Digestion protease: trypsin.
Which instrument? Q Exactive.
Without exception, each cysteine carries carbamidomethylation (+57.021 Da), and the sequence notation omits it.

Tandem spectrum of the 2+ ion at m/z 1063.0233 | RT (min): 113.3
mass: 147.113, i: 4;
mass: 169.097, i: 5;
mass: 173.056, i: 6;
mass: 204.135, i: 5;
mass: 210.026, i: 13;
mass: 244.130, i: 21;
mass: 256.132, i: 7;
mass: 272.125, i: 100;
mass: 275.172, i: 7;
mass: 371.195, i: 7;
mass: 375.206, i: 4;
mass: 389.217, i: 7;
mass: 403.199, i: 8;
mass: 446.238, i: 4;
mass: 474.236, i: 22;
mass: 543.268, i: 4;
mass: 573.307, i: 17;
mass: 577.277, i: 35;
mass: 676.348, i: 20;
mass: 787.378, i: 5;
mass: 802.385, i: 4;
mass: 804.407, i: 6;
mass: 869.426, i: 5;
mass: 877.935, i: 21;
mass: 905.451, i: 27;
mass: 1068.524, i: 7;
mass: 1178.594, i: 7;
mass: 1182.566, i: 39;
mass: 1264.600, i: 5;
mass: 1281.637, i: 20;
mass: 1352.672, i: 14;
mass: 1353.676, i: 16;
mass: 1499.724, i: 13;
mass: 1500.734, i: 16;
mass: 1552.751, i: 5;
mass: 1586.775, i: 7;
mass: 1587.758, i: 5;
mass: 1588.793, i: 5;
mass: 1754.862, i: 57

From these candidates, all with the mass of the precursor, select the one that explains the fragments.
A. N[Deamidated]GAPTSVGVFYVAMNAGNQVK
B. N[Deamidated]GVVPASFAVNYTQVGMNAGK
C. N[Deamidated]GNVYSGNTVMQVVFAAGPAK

B
The number of matched b and y ions is 3 for A, 19 for B and 2 for C.

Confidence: 0.98
Fragment ions: 272.125 b3, 1754.862 y17, 1182.566 y11, 577.277 y6, 905.451 y9, 474.236 int PASFA, 244.130 a3, 877.935 y17++, 1281.637 y12, 676.348 y7, 573.307 int PASFAV, 1353.676 y13 isotope, 1500.734 y14 isotope, 1352.672 y13, 1499.724 y14, 403.199 int PASF, 371.195 b4, 1068.524 y10, 389.217 y4, 256.132 int PAS, 1586.775 y15, 275.172 y3, 173.056 b2, 804.407 y8, 869.426 y17-NH3++, 204.135 y2, 1588.793 b16-NH3, 1264.600 y12-NH3, 169.097 int PA, 787.378 y8-NH3, 147.113 y1